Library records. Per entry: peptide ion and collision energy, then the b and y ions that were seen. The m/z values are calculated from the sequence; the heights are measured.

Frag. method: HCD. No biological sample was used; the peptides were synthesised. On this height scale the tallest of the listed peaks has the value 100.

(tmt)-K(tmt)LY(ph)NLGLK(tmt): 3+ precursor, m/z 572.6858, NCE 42
'294.218': 27 "b1++",
'350.760': 19 "b2++",
'376.276': 57 "y1",
'472.275': 15 "b3++",
'489.360': 12 "y2",
'529.296': 35 "b4++",
'546.381': 100 "y3",
'585.838': 9 "b5++",
'587.428': 10 "b1",
'614.349': 19 "b6++",
'659.465': 15 "y4",
'670.891': 4 "b7++",
'700.512': 3 "b2",
'773.508': 11 "y5",
'1016.538': 5 "y6",
'1057.585': 5 "b4",
'1129.622': 5 "y7",
'1170.669': 2 "b5",
'1227.690': 2 "b6"

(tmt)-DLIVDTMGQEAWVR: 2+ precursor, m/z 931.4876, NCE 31
'175.119': 100 "y1",
'345.197': 79 "b1",
'458.281': 67 "b2",
'531.304': 33 "y4",
'571.365': 71 "b3",
'670.434': 34 "b4",
'785.461': 79 "b5",
'845.426': 17 "y7",
'886.508': 25 "b6",
'976.467': 10 "y8",
'1017.549': 11 "b7",
'1077.515': 75 "y9",
'1192.542': 31 "y10",
'1291.610': 40 "y11",
'1331.671': 11 "b10",
'1402.708': 9 "b11",
'1404.694': 11 "y12",
'1517.778': 12 "y13"

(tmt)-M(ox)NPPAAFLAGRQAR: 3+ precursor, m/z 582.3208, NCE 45
'175.119': 100 "y1",
'246.156': 11 "y2",
'265.662': 2 "y4++",
'329.691': 9 "y6++",
'374.215': 22 "y3",
'377.206': 16 "b1",
'386.233': 9 "y7++",
'459.767': 9 "y8++",
'491.249': 89 "b2",
'495.286': 9 "y9++",
'530.804': 9 "y10++",
'579.331': 58 "y11++",
'587.337': 9 "y5",
'627.857': 90 "y12++",
'658.374': 17 "y6",
'684.878': 21 "y13++",
'756.391': 13 "b5",
'771.458': 14 "y7",
'827.428': 11 "b6",
'918.527': 12 "y8",
'989.564': 10 "y9",
'1060.601': 10 "y10",
'1157.654': 27 "y11",
'1254.707': 8 "y12"

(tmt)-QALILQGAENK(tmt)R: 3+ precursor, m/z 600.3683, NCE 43
'175.119': 28 "y1",
'323.714': 2 "y3++",
'358.229': 69 "b1",
'388.235': 2 "y4++",
'429.266': 100 "b2",
'532.377': 3 "y2",
'542.350': 85 "b3",
'572.835': 2 "y8++",
'646.420': 5 "y3",
'655.434': 33 "b4",
'768.518': 7 "b5",
'846.500': 1 "y5",
'896.577': 1 "b6",
'903.521': 10 "y6",
'1031.579': 6 "y7",
'1144.664': 9 "y8",
'1257.748': 4 "y9",
'1267.721': 2 "b10",
'1370.832': 2 "y10",
'1441.869': 2 "y11"

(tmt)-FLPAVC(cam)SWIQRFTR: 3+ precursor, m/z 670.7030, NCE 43
'175.119': 55 "y1",
'276.167': 9 "y2",
'290.172': 1 "y4++",
'377.239': 86 "b1",
'410.743': 2 "y6++",
'423.235': 16 "y3",
'490.323': 100 "b2",
'503.783': 4 "y7++",
'547.299': 4 "y8++",
'579.336': 2 "y4",
'587.375': 8 "b3",
'627.314': 2 "y9++",
'658.413': 78 "b4",
'676.848': 3 "y10++",
'707.395': 3 "y5",
'712.367': 3 "y11++",
'757.481': 22 "b5",
'760.893': 37 "y12++",
'817.435': 10 "y13++",
'820.479': 3 "y6",
'917.512': 6 "b6",
'918.495': 6 "b13++",
'1004.544': 5 "b7"

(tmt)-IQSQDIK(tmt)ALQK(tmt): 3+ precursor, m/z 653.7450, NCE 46
'343.254': 77 "b1",
'376.276': 78 "y1",
'471.313': 41 "b2",
'504.334': 30 "y2",
'523.360': 3 "y5++",
'558.345': 18 "b3",
'579.902': 10 "y6++",
'617.418': 24 "y3",
'636.390': 7 "b7++",
'671.908': 8 "b8++",
'686.403': 13 "b4",
'688.456': 36 "y4",
'801.430': 100 "b5",
'914.514': 18 "b6",
'1045.713': 5 "y5"

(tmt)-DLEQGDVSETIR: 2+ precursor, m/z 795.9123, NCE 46
'175.119': 69 "y1",
'288.203': 12 "y2",
'345.197': 100 "b1",
'389.251': 19 "y3",
'458.281': 34 "b2",
'518.293': 4 "y4",
'587.324': 49 "b3",
'605.325': 7 "y5",
'704.394': 32 "y6",
'715.382': 13 "b4",
'772.404': 8 "b5",
'819.421': 2 "y7",
'876.442': 4 "y8",
'887.431': 55 "b6",
'986.499': 5 "b7",
'1004.501': 3 "y9",
'1073.531': 2 "b8",
'1133.543': 2 "y10",
'1202.574': 2 "b9",
'1246.627': 5 "y11"

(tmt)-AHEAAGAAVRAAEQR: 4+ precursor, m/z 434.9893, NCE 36
'175.119': 27 "y1",
'219.637': 54 "b2++",
'284.158': 81 "b3++",
'301.207': 50 "b1",
'303.178': 22 "y2",
'319.677': 36 "b4++",
'355.195': 6 "b5++",
'365.701': 2 "y6++",
'383.706': 10 "b6++",
'415.236': 5 "y7++",
'419.224': 6 "b7++",
'432.220': 4 "y3",
'438.266': 100 "b2",
'450.754': 15 "y8++",
'454.743': 1 "b8++",
'479.583': 1 "y14+++",
'486.273': 12 "y9++",
'503.257': 9 "y4",
'514.783': 75 "y10++",
'550.302': 86 "y11++",
'567.309': 11 "b3",
'574.294': 16 "y5",
'585.821': 57 "y12++",
'638.346': 3 "b4",
'650.342': 13 "y13++",
'709.383': 1 "b5"